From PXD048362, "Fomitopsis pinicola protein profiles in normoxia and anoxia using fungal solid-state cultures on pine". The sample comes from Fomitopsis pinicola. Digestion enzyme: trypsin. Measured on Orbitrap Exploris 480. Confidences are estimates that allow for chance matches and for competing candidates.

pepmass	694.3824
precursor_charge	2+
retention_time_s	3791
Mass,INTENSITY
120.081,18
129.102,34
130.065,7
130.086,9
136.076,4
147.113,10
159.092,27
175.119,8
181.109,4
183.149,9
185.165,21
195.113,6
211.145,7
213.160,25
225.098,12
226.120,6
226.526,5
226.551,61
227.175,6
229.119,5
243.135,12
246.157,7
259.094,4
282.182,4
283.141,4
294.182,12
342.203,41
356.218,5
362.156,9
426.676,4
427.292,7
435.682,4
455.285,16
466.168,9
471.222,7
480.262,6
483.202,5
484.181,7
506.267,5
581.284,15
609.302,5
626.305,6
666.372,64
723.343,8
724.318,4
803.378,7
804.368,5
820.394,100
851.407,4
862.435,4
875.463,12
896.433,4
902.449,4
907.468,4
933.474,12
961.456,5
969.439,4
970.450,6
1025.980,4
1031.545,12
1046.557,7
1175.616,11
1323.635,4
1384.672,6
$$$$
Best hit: LVELIPGQYEAR (99%)
Modifications: none; Chemical formula: C63H102N16O19; Theoretical neutral mass: 1386.7507 Da; Precursor mass error: -0.3 ppm; Backbone bonds with an ion: 7 of 11; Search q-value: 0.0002; Source protein: J domain-containing protein (FOMPIDRAFT_1163660, S8E3M0); Position in protein: 296-307; Measured neutral mass: 1386.750 Da
Marked peaks: 136.076 -> immonium Y, 175.119 -> y1, 185.165 -> a2, 213.160 -> b2, 246.157 -> y2, 283.141 -> int PGQ, 342.203 -> b3, 356.218 -> int ELI, 427.292 -> a4, 455.285 -> b4, 723.343 -> y6, 803.378 -> y7-NH3, 820.394 -> y7, 933.474 -> y8, 1046.557 -> y9, 1175.616 -> y10